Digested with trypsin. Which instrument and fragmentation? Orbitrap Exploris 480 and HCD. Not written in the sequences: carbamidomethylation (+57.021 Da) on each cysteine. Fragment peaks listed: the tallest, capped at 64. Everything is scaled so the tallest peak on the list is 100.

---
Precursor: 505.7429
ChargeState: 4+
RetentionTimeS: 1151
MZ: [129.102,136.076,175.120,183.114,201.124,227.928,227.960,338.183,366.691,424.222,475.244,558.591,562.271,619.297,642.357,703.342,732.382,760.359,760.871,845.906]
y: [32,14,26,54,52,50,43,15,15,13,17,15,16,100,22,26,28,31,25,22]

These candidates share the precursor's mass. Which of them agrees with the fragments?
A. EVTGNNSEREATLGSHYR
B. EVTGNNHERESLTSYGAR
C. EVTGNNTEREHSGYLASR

The answer is EVTGNNSEREATLGSHYR, option A. Compare the matched b and y ions: 10 for A, 4 for B and 4 for C.

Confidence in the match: very strong, 99%
Fragment assignments: 175.12: y1, 338.18: y2, 475.24: y3, 562.27: y4, 619.30: y5, 732.38: y6, 366.69: y6++, 703.34: y12++, 760.36: y13++, 845.91: y15++, 201.12: a2, 136.08: imm Y